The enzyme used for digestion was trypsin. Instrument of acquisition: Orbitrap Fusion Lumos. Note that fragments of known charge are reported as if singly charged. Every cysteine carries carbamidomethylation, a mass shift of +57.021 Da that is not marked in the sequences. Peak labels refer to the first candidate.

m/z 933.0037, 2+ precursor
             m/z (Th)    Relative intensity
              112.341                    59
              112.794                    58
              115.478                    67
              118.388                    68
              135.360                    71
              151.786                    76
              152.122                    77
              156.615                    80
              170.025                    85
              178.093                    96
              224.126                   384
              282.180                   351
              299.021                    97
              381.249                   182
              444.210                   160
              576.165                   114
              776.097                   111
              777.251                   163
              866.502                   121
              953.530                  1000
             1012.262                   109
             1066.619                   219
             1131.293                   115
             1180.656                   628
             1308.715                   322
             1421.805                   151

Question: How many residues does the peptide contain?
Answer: 17 residues long.

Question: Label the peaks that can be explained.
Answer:
y(2): 282.180
y(3): 381.249
y(8): 866.502
y(9): 953.530
y(10): 1066.619
y(11): 1180.656
y(12): 1308.715
y(13): 1421.805
b(4): 444.210

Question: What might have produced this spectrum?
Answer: TVNELQNLSSAEVVVPR[+10.0083] (confidence 99%)

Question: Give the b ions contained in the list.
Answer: b4.

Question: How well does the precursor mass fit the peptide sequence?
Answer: We calculate m/z 933.0038, so the error is -0.1 ppm.

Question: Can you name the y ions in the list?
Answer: y2, y3, y8, y9, y10, y11, y12 and y13.